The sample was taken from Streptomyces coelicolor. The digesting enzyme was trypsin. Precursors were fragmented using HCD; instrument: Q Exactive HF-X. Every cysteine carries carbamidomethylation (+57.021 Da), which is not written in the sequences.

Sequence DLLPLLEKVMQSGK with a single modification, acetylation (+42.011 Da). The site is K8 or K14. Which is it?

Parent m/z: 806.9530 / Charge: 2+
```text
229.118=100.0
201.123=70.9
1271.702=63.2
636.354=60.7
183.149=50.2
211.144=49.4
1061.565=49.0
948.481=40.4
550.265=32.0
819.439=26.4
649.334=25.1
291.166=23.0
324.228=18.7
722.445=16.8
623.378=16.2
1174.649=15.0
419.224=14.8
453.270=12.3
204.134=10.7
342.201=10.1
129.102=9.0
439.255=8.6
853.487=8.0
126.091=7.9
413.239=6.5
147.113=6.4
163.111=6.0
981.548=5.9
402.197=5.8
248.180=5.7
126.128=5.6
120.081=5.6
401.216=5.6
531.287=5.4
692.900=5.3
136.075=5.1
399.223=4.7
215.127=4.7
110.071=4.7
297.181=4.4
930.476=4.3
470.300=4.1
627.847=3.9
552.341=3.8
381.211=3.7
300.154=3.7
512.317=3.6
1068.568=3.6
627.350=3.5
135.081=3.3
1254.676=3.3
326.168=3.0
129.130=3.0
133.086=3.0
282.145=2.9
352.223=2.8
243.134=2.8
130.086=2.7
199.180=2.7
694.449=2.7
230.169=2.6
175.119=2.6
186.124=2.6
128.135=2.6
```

DLLPLLEK[Acetyl]VMQSGK, modified at K8. The modification must be on K8, not on K14, to fit y3 at 291.166, y5 at 550.265 and y6 at 649.334.

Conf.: 99%
Peaks accounted for: b2 = 229.118, a2 = 201.123, y11 = 1271.702, y11²⁺ = 636.354, int LP-CO = 183.149, int LP = 211.144, y9 = 1061.565, y8 = 948.481, y5 = 550.265, y7 = 819.439, y6 = 649.334, y3 = 291.166, int LLP = 324.228, int PLLEK[Acetyl]V = 722.445, int PLLEK[Acetyl] = 623.378, y10 = 1174.649, y4 = 419.224, int PLLE = 453.270, y2 = 204.134, b3 = 342.201, y1-H2O = 129.102, b4 = 439.255, Imm-K(ac)-NH3 = 126.091, int LEK[Acetyl] = 413.239, y1 = 147.113, y4-NH3 = 402.197, y4-H2O = 401.216, y9²⁺ = 531.287, y12²⁺ = 692.900, int EK[Acetyl]V = 399.223, y8-H2O = 930.476, y11-NH3²⁺ = 627.847, b5 = 552.341, int EK[Acetyl]V-H2O = 381.211, int EK[Acetyl] = 300.154, y11-H2O²⁺ = 627.350, y11-NH3 = 1254.676, int EK[Acetyl]-H2O = 282.145, int LE = 243.134, y1-NH3 = 130.086, y2-H2O = 186.124